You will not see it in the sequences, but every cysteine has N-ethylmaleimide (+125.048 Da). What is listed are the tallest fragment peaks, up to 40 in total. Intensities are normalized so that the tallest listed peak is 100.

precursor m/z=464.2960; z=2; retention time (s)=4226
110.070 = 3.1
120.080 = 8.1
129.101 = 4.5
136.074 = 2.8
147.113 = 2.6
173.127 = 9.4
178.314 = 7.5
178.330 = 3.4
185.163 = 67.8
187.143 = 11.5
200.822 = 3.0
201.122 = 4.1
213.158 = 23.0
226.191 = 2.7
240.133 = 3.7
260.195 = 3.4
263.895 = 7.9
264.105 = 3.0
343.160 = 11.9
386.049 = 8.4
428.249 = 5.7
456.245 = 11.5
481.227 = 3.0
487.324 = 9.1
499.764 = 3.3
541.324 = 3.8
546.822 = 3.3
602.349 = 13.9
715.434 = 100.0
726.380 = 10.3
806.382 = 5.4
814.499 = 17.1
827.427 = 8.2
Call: LVIDNLLK (99%)
Chemical formula: C43H78N10O12
Precursor error: -2.8 ppm
Intensity explained: 69%
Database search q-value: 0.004
Residues whose order the peaks leave open: N5-L6
What each peak is:
129.10 y1-H2O
147.11 y1
185.16 a2
213.16 b2
260.20 y2
343.16 IDN internal
456.25 IDNL internal
487.32 y4
602.35 y5
715.43 y6
814.50 y7

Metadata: The study covers Yarrowia lipolytica and Rhodotorula toruloides. Peptides were produced with trypsin as the protease. Ion dissociation was performed by HCD.